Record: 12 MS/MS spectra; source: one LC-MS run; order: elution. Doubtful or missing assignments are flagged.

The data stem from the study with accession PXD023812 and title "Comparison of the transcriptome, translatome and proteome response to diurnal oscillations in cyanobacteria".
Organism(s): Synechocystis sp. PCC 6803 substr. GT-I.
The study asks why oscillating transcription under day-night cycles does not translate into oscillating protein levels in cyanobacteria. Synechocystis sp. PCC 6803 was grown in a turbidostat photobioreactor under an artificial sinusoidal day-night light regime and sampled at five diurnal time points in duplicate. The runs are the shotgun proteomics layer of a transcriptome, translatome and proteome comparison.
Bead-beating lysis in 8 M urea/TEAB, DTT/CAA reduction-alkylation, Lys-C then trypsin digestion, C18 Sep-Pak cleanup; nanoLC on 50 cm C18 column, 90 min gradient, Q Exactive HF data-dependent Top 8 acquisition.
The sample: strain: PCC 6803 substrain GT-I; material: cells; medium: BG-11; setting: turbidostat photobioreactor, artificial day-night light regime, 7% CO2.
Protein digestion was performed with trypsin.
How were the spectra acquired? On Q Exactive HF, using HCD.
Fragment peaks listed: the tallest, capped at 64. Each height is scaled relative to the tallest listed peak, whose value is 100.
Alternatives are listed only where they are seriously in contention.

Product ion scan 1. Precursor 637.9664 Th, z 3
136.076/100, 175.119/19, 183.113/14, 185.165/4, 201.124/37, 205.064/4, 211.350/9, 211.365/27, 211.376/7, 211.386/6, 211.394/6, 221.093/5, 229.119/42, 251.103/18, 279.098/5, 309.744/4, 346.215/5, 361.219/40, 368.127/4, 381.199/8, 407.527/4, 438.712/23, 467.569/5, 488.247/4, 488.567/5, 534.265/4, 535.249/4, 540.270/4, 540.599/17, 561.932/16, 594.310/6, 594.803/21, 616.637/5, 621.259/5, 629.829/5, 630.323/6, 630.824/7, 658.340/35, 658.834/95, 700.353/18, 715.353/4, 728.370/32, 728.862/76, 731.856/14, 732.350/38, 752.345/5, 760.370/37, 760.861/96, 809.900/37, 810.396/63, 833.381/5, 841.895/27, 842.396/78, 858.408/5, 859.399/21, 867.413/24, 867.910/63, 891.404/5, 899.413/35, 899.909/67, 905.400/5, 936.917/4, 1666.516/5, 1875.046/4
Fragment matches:
m/z 136.08: imm(Y)
m/z 175.12: y1+
m/z 201.12: a2+
m/z 205.06: int(GM(ox))
m/z 221.09: int(YG)
m/z 229.12: b2+
m/z 251.10: int(DY-CO)
m/z 279.10: int(DY)
m/z 361.22: y3+
m/z 368.13: int(YGM(ox))
m/z 381.20: y6++
m/z 438.71: y7++
m/z 488.25: y8++
m/z 561.93: y15+++
m/z 594.80: y10++
m/z 616.64: parent-CH4SO+++
m/z 630.32: y11++
m/z 630.82: y11++ isotope
m/z 658.83: y12++
m/z 700.35: y13-CH4SO++
m/z 728.86: y14-CH4SO++
m/z 732.35: y13++
m/z 752.35: y14-NH3++
m/z 760.86: y14++
m/z 810.40: y15-CH4SO++
m/z 833.38: y15-H2O++
m/z 842.40: y15++
m/z 858.41: y7-H2O+
m/z 859.40: y7-NH3+
m/z 867.91: y16-CH4SO++
m/z 899.91: y16++
Rank 1: IDYGM(ox)GANVVN(deam)REDVSR
Match probability: 95%
Runners-up: n/a
Taxon: Synechocystis sp.
Stretches of unproven order: N8-V9, R12-D14, V15-S16

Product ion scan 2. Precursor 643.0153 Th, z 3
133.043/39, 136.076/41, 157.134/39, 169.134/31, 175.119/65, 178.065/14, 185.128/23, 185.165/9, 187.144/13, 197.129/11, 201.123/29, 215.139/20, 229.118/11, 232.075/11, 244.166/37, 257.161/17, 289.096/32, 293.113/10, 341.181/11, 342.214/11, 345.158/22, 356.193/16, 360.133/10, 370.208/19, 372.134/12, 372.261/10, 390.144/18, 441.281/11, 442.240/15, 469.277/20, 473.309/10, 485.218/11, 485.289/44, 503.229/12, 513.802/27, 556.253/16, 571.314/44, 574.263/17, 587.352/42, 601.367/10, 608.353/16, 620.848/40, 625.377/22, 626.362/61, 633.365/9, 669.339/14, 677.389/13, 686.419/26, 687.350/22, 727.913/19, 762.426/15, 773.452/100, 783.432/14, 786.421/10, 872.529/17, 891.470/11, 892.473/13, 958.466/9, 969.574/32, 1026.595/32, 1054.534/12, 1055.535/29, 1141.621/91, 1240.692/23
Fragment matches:
m/z 133.04: imm(C(cam))
m/z 157.13: a2+
m/z 169.13: int(PV-CO)
m/z 185.13: b2+
m/z 187.14: int(TL-CO)
m/z 197.13: int(PV)
m/z 215.14: int(TL)
m/z 232.08: int(AC(cam))
m/z 244.17: y2+
m/z 289.10: int(C(cam)Q)
m/z 341.18: int(GPVS)
m/z 345.16: b3+
m/z 360.13: int(AC(cam)Q)
m/z 372.13: int(C(cam)QT-H2O)
m/z 372.26: y3+
m/z 390.14: int(C(cam)QT)
m/z 473.31: y4+
m/z 485.29: y9++
m/z 503.23: int(C(cam)QTL)
m/z 513.80: y10++
m/z 556.25: b5-H2O+
m/z 571.31: y11++
m/z 574.26: b5+
m/z 587.35: y5+
m/z 620.85: y12++
m/z 669.34: b6-H2O+
m/z 677.39: y13++
m/z 686.42: y6+
m/z 687.35: b6+
m/z 727.91: y14++
m/z 773.45: y7+
m/z 783.43: y15-NH3++
m/z 786.42: b7+
m/z 958.47: b9+
m/z 969.57: y9+
m/z 1026.60: y10+
m/z 1141.62: y11+
m/z 1240.69: y12+
Rank 1: LAC(cam)QTLVN(deam)GPVSVNTKPK
Match probability: 99%
Runners-up: n/a
Taxon: Synechocystis sp.
Stretches of unproven order: L1-A2, P10-V11, P17-K18

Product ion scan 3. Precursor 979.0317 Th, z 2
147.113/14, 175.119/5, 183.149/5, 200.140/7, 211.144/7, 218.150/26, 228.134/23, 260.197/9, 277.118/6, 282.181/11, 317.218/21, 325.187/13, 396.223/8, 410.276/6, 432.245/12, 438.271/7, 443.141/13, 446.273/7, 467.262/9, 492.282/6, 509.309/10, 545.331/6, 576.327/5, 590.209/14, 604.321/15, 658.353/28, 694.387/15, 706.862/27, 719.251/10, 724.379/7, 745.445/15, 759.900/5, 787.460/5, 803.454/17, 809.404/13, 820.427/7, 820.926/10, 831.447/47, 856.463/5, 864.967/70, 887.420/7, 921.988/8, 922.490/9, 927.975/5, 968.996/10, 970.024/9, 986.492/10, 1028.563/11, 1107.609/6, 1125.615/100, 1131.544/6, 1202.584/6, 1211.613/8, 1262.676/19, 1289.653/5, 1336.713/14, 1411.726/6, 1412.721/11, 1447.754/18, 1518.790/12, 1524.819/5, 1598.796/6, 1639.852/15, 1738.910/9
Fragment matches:
m/z 147.11: y1+
m/z 183.15: int(PL-CO)
m/z 200.14: a2+
m/z 211.14: int(PL)
m/z 218.15: y2+
m/z 228.13: b2+
m/z 282.18: int(PLA)
m/z 317.22: y3+
m/z 325.19: b3+
m/z 396.22: int(NPLA)
m/z 410.28: a4+
m/z 432.25: y4+
m/z 438.27: b4+
m/z 467.26: int(PLAGQ)
m/z 492.28: b5-NH3+
m/z 509.31: b5+
m/z 545.33: y5+
m/z 604.32: int(PLAGQH)
m/z 694.39: b7+
m/z 724.38: y14++
m/z 745.45: y7+
m/z 759.90: y15++
m/z 803.45: a8+
m/z 820.43: b16++
m/z 820.93: b16++ isotope
m/z 831.45: b8+
m/z 864.97: y17++
m/z 921.99: y18++
m/z 922.49: y18++ isotope
m/z 970.02: parent-NH3++
m/z 1028.56: y10+
m/z 1107.61: y11-H2O+
m/z 1125.62: y11+
m/z 1211.61: b12+
m/z 1262.68: y12+
m/z 1411.73: b14+
m/z 1412.72: b14+ isotope
m/z 1447.75: y14+
m/z 1518.79: y15+
m/z 1524.82: b15+
m/z 1639.85: b16+
m/z 1738.91: b17+
Rank 1: INPLAGQHPPADSLLDVAK at M+1
Match probability: 99%
Runners-up: n/a
Taxon: Synechocystis sp.
Stretches of unproven order: G6-Q7, P10-D12, S13-L14

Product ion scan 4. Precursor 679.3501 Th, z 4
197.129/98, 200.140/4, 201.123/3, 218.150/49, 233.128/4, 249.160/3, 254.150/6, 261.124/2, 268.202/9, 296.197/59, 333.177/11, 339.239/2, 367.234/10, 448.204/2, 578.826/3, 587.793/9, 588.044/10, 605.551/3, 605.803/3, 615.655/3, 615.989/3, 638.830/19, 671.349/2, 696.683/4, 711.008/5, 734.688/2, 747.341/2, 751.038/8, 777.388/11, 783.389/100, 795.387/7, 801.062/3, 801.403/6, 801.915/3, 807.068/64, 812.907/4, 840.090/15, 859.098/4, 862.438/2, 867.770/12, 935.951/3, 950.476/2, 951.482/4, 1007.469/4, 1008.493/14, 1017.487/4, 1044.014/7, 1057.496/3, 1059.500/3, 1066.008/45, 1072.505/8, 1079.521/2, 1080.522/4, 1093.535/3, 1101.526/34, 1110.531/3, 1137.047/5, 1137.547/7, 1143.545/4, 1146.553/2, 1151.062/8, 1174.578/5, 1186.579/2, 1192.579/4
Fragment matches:
m/z 197.13: b2+
m/z 200.14: y2-H2O+
m/z 201.12: y2-NH3+
m/z 218.15: y2+
m/z 233.13: int(PY-CO)
m/z 261.12: int(PY)
m/z 268.20: a3+
m/z 296.20: b3+
m/z 333.18: y3+
m/z 339.24: a4+
m/z 367.23: b4+
m/z 448.20: y4+
m/z 605.55: y21++++
m/z 605.80: y21++++ isotope
m/z 615.66: y16+++
m/z 615.99: y16+++ isotope
m/z 638.83: y11++
m/z 696.68: y18+++
m/z 747.34: int(PYNESR)
m/z 751.04: y19+++
m/z 783.39: y20+++
m/z 795.39: y7+
m/z 807.07: y21+++
m/z 840.09: y22+++
m/z 859.10: y23+++
m/z 1007.47: y9+
m/z 1174.58: y20++
Rank 1: (+26)-LGVAPYNESRPVELRPDFSLDDAK
Match probability: 90%
Runners-up: n/a
Taxon: Synechocystis sp.
Stretches of unproven order: N7-E8, S9-E13, L14-R15, P16-D17, F18-L20, A23-K24

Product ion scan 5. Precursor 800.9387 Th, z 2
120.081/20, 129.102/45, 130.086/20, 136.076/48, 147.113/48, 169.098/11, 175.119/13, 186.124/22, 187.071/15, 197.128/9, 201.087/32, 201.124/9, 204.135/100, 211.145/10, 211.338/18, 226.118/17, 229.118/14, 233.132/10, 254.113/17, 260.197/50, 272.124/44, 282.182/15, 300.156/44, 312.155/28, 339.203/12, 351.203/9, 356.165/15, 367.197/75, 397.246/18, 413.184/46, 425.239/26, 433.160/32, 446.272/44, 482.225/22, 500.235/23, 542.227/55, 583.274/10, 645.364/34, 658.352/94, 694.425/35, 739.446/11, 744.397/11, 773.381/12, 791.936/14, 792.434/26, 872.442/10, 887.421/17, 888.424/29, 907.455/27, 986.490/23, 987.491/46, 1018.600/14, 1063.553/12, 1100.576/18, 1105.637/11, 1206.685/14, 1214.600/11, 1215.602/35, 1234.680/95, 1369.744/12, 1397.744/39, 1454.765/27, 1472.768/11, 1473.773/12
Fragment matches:
m/z 129.10: y1-H2O+
m/z 130.09: y1-NH3+
m/z 136.08: imm(Y)
m/z 147.11: y1+
m/z 186.12: y2-H2O+
m/z 197.13: b2+
m/z 201.12: int(DI-CO)
m/z 204.14: y2+
m/z 211.15: int(PL)
m/z 229.12: int(DI)
m/z 312.16: b3+
m/z 367.20: y3+
m/z 397.25: a4+
m/z 425.24: b4+
m/z 583.27: y5+
m/z 645.36: y11++
m/z 694.43: b6+
m/z 791.94: parent-H2O++
m/z 792.43: parent-H2O++ isotope
m/z 907.46: y8+
m/z 1018.60: b9+
m/z 1063.55: y9+
m/z 1105.64: b10+
m/z 1206.69: a11+
m/z 1234.68: b11+
m/z 1369.74: a12+
m/z 1397.74: b12+
m/z 1454.77: b13+
Rank 1: (+26)-LGDILRPLNSEYGK
Match probability: 40%
Runners-up: n/a

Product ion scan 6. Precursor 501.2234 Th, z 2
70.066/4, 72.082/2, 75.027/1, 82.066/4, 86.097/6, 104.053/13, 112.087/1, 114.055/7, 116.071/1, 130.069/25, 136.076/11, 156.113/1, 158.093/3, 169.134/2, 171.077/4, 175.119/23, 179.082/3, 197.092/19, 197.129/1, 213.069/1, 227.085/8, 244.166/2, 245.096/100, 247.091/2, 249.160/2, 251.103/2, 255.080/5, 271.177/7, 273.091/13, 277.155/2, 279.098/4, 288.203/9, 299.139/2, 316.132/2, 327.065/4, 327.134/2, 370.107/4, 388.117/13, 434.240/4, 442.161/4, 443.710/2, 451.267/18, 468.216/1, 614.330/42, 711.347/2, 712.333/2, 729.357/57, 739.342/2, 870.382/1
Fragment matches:
m/z 86.10: imm(L/I)
m/z 104.05: imm(M)
m/z 112.09: imm(R-NH3)
m/z 114.06: a1+
m/z 136.08: imm(Y)
m/z 158.09: y1-NH3+
m/z 175.12: y1+
m/z 245.10: a2+
m/z 249.16: int(YL-CO)
m/z 251.10: int(DY-CO)
m/z 255.08: b2-H2O+
m/z 271.18: y2-NH3+
m/z 273.09: b2+
m/z 277.16: int(YL)
m/z 279.10: int(DY)
m/z 288.20: y2+
m/z 299.14: int(YY-CO)
m/z 327.13: int(YY)
m/z 370.11: b3-H2O+
m/z 388.12: b3+
m/z 434.24: y3-NH3+
m/z 442.16: int(DYY)
m/z 451.27: y3+
m/z 614.33: y4+
m/z 711.35: y5-H2O+
m/z 712.33: y5-NH3+
m/z 729.36: y5+
Rank 1: (+26)-DMDYYLR
Match probability: 40%
Runners-up: n/a

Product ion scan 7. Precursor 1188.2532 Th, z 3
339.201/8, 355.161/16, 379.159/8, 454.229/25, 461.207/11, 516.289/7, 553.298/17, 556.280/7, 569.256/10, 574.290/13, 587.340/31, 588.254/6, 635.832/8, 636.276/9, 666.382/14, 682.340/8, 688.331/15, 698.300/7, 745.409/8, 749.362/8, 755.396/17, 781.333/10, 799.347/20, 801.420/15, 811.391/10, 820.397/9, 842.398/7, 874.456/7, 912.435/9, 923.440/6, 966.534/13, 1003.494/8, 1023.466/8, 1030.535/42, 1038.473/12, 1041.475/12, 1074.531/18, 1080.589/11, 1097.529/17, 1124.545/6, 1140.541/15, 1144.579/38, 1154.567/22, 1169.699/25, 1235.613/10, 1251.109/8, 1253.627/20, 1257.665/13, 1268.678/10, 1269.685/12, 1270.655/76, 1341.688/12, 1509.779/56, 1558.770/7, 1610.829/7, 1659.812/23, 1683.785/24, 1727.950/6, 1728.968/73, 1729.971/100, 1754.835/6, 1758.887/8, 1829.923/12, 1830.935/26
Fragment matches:
m/z 339.20: int(LPQ)
m/z 355.16: int(PEQ)
m/z 454.23: int(PEQV)
m/z 553.30: int(PEQVV)
m/z 569.26: int(PQLDD)
m/z 587.34: y5+
m/z 588.25: b5+
m/z 635.83: y12++
m/z 666.38: int(PEQVVL)
m/z 698.30: int(PQLDDE)
m/z 745.41: y7+
m/z 755.40: y15++
m/z 874.46: y8+
m/z 1003.49: y9+
m/z 1023.47: b9-H2O+
m/z 1041.48: b9+
m/z 1074.53: y10+
m/z 1097.53: y21-NH3++
m/z 1140.54: b10+
m/z 1144.58: y32+++
m/z 1154.57: y22++
m/z 1235.61: b11-H2O+
m/z 1253.63: b11+
m/z 1270.66: y12+
m/z 1341.69: y13+
m/z 1509.78: y15+
m/z 1610.83: y16+
Rank 1: EETVEPEQVVLPQLDDETPAAPVAEESAPIETK at M+2
Match probability: 90%
Runners-up: n/a
Taxon: Synechocystis sp.
Stretches of unproven order: E2-E5, P6-V9, P12-E17, P19-A20, P22-V23, S27-A28, P29-K33

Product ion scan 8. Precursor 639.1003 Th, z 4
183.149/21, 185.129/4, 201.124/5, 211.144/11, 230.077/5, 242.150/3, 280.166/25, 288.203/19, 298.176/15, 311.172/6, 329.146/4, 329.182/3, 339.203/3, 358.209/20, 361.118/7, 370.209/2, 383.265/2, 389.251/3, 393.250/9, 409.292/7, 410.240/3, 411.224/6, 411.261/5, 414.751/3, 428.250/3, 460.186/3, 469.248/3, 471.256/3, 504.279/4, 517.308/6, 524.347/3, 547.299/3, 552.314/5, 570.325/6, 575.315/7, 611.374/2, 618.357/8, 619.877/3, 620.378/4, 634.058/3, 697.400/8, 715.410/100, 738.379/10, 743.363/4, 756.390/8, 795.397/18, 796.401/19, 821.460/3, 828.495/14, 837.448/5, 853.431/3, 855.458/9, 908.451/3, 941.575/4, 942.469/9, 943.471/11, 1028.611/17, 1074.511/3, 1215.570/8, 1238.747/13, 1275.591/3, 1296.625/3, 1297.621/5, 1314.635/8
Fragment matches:
m/z 183.15: int(PI-CO)
m/z 185.13: b2+
m/z 201.12: int(TV)
m/z 211.14: int(PI)
m/z 230.08: int(ND)
m/z 242.15: b3+
m/z 280.17: int(PIS-H2O)
m/z 288.20: y2+
m/z 298.18: int(PIS)
m/z 311.17: int(QTV-H2O)
m/z 329.15: int(NDV)
m/z 329.18: int(QTV)
m/z 358.21: y6++
m/z 361.12: int(MND)
m/z 370.21: b4+
m/z 389.25: y3+
m/z 411.26: int(PISI)
m/z 414.75: y7++
m/z 460.19: int(VMND)
m/z 471.26: b5+
m/z 517.31: y4+
m/z 524.35: int(PISIL)
m/z 552.31: b6-H2O+
m/z 570.33: b6+
m/z 618.36: y5+
m/z 619.88: y11++
m/z 620.38: y11++ isotope
m/z 697.40: y6-H2O+
m/z 715.41: y6+
m/z 738.38: b8-H2O+
m/z 756.39: b8+
m/z 828.50: y7+
m/z 837.45: b9-H2O+
m/z 855.46: b9+
m/z 941.58: y8+
m/z 1028.61: y9+
m/z 1215.57: b12+
m/z 1238.75: y11+
m/z 1296.63: b13-H2O+
m/z 1297.62: b13-NH3+
m/z 1314.64: b13+
Rank 1: ALGQTVGEVMNDVPISILPTQTLR at M+1
Match probability: 99%
Runners-up: n/a
Taxon: Synechocystis sp.
Stretches of unproven order: A1-L2, G7-E8, M10-D12, P14-I15, L23-R24

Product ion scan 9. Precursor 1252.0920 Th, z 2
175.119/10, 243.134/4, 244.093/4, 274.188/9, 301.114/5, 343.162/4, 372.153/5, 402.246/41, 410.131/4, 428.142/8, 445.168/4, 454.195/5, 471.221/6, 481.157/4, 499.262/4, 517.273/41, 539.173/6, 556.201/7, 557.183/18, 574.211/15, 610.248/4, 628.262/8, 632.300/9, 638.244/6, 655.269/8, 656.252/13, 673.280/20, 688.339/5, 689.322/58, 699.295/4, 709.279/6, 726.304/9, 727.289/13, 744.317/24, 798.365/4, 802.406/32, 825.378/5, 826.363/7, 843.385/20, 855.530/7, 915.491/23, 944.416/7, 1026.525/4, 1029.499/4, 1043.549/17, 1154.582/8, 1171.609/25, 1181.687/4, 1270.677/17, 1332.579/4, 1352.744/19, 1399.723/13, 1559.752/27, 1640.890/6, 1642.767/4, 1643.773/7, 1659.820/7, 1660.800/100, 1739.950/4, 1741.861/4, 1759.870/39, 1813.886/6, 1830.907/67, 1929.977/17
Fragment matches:
m/z 175.12: y1+
m/z 244.09: int(N(deam)Q)
m/z 274.19: y2+
m/z 343.16: int(N(deam)QV)
m/z 402.25: y3+
m/z 428.14: b5-NH3+
m/z 445.17: b5+
m/z 499.26: y4-H2O+
m/z 517.27: y4+
m/z 556.20: b6-H2O+
m/z 557.18: b6-NH3+
m/z 574.21: b6+
m/z 632.30: y5+
m/z 655.27: b7-H2O+
m/z 656.25: b7-NH3+
m/z 673.28: b7+
m/z 689.32: y6+
m/z 726.30: b8-H2O+
m/z 727.29: b8-NH3+
m/z 744.32: b8+
m/z 802.41: y7+
m/z 825.38: b9-H2O+
m/z 826.36: b9-NH3+
m/z 843.39: b9+
m/z 915.49: y8+
m/z 1026.53: y9-NH3+
m/z 1043.55: y9+
m/z 1154.58: y10-NH3+
m/z 1171.61: y10+
m/z 1270.68: y11+
m/z 1332.58: b13+
m/z 1399.72: y12+
m/z 1559.75: y13+
m/z 1643.77: y14-NH3+
m/z 1660.80: y14+
m/z 1741.86: y15-H2O+
m/z 1759.87: y15+
m/z 1813.89: y16-NH3+
m/z 1830.91: y16+
m/z 1929.98: y17+
Rank 1: NSAGN(deam)EVAVTC(cam)EVQQLLGDN(deam)QVR
Match probability: 70%
Runners-up: N(deam)SAGNEVAVTC(cam)EVQQLLGDN(deam)QVR, 20%
Taxon: Synechocystis sp.

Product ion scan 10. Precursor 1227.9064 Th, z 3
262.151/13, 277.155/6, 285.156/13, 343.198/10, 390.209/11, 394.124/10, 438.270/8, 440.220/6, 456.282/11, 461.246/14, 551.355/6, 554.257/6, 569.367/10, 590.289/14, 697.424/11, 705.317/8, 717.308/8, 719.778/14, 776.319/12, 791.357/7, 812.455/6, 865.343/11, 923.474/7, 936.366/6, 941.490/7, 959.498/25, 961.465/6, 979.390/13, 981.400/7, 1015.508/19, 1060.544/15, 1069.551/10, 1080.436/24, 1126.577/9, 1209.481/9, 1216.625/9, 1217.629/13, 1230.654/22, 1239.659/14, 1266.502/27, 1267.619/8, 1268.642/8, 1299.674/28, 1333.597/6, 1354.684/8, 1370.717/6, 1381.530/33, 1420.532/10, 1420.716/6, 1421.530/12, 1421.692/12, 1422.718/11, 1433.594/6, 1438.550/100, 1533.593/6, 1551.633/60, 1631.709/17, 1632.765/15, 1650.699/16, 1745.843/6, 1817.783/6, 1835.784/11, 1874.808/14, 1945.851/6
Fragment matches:
m/z 262.15: y2+
m/z 285.16: int(VNA)
m/z 343.20: b3+
m/z 390.21: y3+
m/z 394.12: int(DYD)
m/z 438.27: b4-H2O+
m/z 456.28: b4+
m/z 461.25: y4+
m/z 551.36: b5-H2O+
m/z 569.37: b5+
m/z 590.29: y5+
m/z 697.42: b6+
m/z 705.32: y6+
m/z 719.78: y13++
m/z 776.32: y14++
m/z 812.46: b7+
m/z 865.34: y7+
m/z 941.49: b8+
m/z 979.39: y8+
m/z 1069.55: b9+
m/z 1080.44: y9+
m/z 1126.58: b10+
m/z 1209.48: y10+
m/z 1239.66: b11+
m/z 1266.50: y11+
m/z 1354.68: b12+
m/z 1381.53: y12+
m/z 1420.53: y13-H2O+
m/z 1421.53: y13-NH3+
m/z 1438.55: y13+
m/z 1551.63: y14+
m/z 1632.77: b14+
m/z 1650.70: y15+
m/z 1817.78: y17-H2O+
m/z 1835.78: y17+
Rank 1: LQTLLQDEQGIDYDLVNAVLGN(deam)GETNC(cam)DEAQSR at M+2
Match probability: 90%
Runners-up: n/a
Taxon: Synechocystis sp.
Stretches of unproven order: L1-T3, Y13-D14, L15-V16, N17-A18, S32-R33

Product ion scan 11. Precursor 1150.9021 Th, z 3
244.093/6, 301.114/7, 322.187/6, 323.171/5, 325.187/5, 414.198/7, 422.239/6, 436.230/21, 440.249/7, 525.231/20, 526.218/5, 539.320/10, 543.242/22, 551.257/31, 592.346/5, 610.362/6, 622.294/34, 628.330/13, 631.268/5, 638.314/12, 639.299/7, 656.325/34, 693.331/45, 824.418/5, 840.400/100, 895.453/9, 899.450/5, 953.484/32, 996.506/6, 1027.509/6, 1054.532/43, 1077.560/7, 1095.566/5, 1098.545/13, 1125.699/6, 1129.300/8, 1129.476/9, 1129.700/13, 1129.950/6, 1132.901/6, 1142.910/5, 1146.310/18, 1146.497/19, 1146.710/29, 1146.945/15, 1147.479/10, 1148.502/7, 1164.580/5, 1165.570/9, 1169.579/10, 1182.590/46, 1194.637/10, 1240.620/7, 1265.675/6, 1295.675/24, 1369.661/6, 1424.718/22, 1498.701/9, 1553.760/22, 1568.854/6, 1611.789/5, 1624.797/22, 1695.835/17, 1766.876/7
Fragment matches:
m/z 244.09: int(DQ)
m/z 301.11: int(DQG)
m/z 322.19: y2+
m/z 414.20: int(IDQG)
m/z 436.23: y3+
m/z 440.25: int(PAATV)
m/z 525.23: b5-H2O+
m/z 526.22: b5-NH3+
m/z 539.32: int(PAATVV)
m/z 543.24: b5+
m/z 551.26: y4+
m/z 622.29: y5+
m/z 628.33: a6+
m/z 638.31: b6-H2O+
m/z 639.30: b6-NH3+
m/z 656.33: b6+
m/z 693.33: y6+
m/z 824.42: b8+
m/z 840.40: y7+
m/z 895.45: b9+
m/z 953.48: y8+
m/z 996.51: b10+
m/z 1054.53: y9+
m/z 1077.56: b11-H2O+
m/z 1095.57: b11+
m/z 1164.58: y10-H2O+
m/z 1165.57: y10-NH3+
m/z 1182.59: y10+
m/z 1194.64: b12+
m/z 1265.68: b13+
m/z 1295.68: y11+
m/z 1424.72: y12+
m/z 1553.76: y13+
m/z 1624.80: y14+
m/z 1695.84: y15+
m/z 1766.88: y16+
Rank 1: EIDQGLPAATVVASSDQAAAEEIQTIFAADNFR at M+2
Match probability: 99%
Runners-up: n/a
Taxon: Synechocystis sp.
Stretches of unproven order: E1-G5, P7-A8, S14-Q17, F32-R33

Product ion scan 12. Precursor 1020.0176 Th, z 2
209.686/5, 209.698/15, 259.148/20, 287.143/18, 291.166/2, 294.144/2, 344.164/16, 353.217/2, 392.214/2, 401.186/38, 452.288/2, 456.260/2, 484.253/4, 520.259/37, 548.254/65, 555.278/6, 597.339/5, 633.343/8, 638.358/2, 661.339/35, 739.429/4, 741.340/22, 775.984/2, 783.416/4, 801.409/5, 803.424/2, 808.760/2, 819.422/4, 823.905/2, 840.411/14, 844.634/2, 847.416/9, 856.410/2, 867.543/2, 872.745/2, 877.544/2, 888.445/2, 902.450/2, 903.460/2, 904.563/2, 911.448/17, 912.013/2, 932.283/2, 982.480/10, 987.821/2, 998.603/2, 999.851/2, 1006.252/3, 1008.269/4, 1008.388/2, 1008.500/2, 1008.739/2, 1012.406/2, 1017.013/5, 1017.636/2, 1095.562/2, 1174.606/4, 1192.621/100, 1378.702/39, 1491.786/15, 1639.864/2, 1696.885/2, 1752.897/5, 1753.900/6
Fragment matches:
m/z 259.15: a2+
m/z 287.14: b2+
m/z 291.17: y3+
m/z 344.16: b3+
m/z 353.22: int(PLAA)
m/z 392.21: y4+
m/z 401.19: b4+
m/z 452.29: int(PLAAV)
m/z 484.25: b5-CH4SO+
m/z 520.26: a5+
m/z 548.25: b5+
m/z 555.28: y5+
m/z 597.34: b6-CH4SO+
m/z 633.34: a6+
m/z 661.34: b6+
m/z 741.34: y7+
m/z 783.42: b7-CH4SO+
m/z 819.42: a7+
m/z 840.41: y8+
m/z 847.42: b7+
m/z 911.45: y9+
m/z 982.48: y10+
m/z 1095.56: y11+
m/z 1174.61: y12-H2O+
m/z 1192.62: y12+
m/z 1378.70: y13+
m/z 1491.79: y14+
m/z 1752.90: y17+
m/z 1753.90: y17+ isotope
Rank 1: (+26)-M(ox)LGGFLWPLAAVGEYTSGK
Match probability: 90%
Runners-up: n/a
Taxon: Synechocystis sp.
Stretches of unproven order: M1-L2, G13-E14, S17-K19